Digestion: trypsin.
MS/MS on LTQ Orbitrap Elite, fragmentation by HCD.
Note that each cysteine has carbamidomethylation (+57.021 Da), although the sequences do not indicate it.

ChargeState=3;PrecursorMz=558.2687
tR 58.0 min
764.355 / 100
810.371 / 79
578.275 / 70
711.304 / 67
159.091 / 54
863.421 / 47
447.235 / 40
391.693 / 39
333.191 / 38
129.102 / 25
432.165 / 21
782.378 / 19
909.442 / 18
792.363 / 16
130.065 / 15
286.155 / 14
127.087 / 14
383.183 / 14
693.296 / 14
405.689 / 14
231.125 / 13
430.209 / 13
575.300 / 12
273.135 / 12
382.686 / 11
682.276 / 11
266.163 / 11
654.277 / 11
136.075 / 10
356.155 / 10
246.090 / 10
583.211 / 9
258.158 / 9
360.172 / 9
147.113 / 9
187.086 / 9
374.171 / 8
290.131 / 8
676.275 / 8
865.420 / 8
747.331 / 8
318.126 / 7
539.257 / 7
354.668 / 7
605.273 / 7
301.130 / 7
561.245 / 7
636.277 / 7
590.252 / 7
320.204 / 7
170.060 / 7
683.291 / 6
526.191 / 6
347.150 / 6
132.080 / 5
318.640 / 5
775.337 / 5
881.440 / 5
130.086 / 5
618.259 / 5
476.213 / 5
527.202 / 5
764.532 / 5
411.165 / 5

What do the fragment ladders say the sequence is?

Precursor: m/z 558.2687; charge: 3+; neutral mass: 1671.784 Da.

y ladder (C-terminus first), start = water + proton (19.018):
y1 147.113: +128.095 = K
y2 333.191: +186.078 = W
y3 447.235: +114.044 = N
y4 578.275: +131.040 = M
y5 764.355: +186.080 = W
y6 863.421: +99.066 = V
What is left from the last y ion to MH+: 809.37 = a gap, left open

The b series goes from the N-terminus, and its starting value is a proton (1.007):
b2 266.163: +265.156 = a gap that could be H + K
b? 539.257: +273.094 = a gap that could be S + W
b? 654.277: +115.020 = D
b? 711.304: +57.027 = G
b? 810.371: +99.067 = V
b? 909.442: +99.071 = V

These singly charged ions give only part of the sequence: <265.156><273.094>DGVVWMNWK.

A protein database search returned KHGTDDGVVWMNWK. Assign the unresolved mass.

- KH: calculated 265.154, observed 265.156
- GTD: calculated 273.096, observed 273.094
The whole peptide comes to 1671.783 Da, against 1671.784 measured.

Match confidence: confident, 99%
Ion assignments:
129.102: y1-H2O
130.086: y1-NH3
147.113: y1
159.091: imm(W)
246.090: internal MN
258.158: internal VW-CO
266.163: b2
273.135: internal NW-CO
286.155: internal VW
290.131: internal WM-CO
301.130: internal NW
318.126: internal WM
318.640: b6-H2O^2
333.191: y2
347.150: b7-H2O^2
356.155: b7^2
374.171: y5-NH3^2
405.689: b8^2
411.165: internal HGTD
430.209: y3-NH3
447.235: y3
539.257: b5
561.245: y4-NH3
578.275: y4
605.273: b11-NH3^2
636.277: b6-H2O
654.277: b6
693.296: b7-H2O
711.304: b7
747.331: y5-NH3
764.355: y5
782.378: a8
792.363: b8-H2O
810.371: b8
863.421: y6
909.442: b9